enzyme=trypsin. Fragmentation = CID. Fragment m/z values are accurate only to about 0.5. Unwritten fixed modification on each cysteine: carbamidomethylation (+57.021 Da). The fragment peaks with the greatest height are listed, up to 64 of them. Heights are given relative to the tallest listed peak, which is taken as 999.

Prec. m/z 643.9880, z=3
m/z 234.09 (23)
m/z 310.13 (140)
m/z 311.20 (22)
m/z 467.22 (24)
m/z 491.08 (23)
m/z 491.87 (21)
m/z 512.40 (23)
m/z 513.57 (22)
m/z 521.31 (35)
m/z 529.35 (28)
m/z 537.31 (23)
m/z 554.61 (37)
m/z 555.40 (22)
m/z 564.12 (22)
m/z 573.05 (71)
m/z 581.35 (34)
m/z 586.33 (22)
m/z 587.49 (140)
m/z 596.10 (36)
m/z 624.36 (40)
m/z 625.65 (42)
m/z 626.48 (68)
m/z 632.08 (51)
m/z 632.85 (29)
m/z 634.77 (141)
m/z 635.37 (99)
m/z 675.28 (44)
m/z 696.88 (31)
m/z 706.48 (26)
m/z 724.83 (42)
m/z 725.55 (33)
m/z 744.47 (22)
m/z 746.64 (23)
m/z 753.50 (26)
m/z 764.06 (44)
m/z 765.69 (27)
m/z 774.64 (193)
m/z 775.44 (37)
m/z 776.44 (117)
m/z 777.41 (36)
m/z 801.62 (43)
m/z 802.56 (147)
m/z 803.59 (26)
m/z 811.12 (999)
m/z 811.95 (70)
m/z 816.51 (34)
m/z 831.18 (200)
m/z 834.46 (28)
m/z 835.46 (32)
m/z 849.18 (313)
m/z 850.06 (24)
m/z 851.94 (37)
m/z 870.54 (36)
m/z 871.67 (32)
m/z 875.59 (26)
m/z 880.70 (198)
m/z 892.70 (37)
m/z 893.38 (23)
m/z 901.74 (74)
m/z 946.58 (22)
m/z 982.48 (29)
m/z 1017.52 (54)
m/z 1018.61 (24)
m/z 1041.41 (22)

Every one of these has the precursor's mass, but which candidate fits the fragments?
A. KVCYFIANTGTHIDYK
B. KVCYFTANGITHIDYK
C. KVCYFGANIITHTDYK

KVCYFTANGITHIDYK, option B. The b and y ions that match come to 9 for A, 13 for B and 8 for C.

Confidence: 99%
Interpreted peaks:
y2: 310.13
y5: 675.28
b12 2+: 696.88
y6: 776.44
y6 13C: 777.41
b14 2+: 811.12
y14 2+: 851.94
y8: 946.58
b9: 1041.41